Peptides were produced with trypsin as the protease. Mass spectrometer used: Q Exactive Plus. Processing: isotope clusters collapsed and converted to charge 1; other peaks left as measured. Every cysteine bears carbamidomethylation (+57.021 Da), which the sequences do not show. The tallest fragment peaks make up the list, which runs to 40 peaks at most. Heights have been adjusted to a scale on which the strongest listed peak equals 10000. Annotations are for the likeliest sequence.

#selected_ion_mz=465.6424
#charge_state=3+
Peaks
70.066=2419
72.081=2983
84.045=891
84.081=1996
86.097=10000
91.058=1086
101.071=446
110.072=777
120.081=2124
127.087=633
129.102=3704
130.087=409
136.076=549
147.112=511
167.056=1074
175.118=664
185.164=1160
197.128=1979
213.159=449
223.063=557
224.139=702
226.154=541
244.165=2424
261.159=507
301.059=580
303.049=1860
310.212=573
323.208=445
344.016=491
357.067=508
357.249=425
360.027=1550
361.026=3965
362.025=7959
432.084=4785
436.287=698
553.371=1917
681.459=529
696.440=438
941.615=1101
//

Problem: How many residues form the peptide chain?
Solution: Peptide length = 12 residues.

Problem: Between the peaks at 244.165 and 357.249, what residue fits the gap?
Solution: Subtraction gives 113.084, which matches the residue mass of leucine or isoleucine (L/I) (113.084).

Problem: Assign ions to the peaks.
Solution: 147.11: y1; 244.17: y2; 357.25: y3; 553.37: y5; 681.46: y6; 941.62: y8; 129.10: y1-H2O; 130.09: y1-NH3; 226.15: y2-H2O; 224.14: b2-H2O; 323.21: b3-H2O; 436.29: b4-H2O; 696.44: b6-H2O; 101.07: a1; 185.16: LV-CO internal; 197.13: PV internal; 213.16: LV internal; 261.16: IF internal; 310.21: PVL internal; 70.07: P immonium; 72.08: V immonium; 84.05: Q-NH3 immonium; 84.08: K-NH3 immonium; 86.10: L/I immonium; 120.08: F immonium

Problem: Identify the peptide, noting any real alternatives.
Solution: QLVIFLKPVLPK [0.99]

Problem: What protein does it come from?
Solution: Methionine--tRNA ligase (metG, Q9HYC7), residues 485 to 496.

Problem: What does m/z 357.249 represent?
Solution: m/z 357.249 = y3; the last 3 residues (LPK), charge 1+.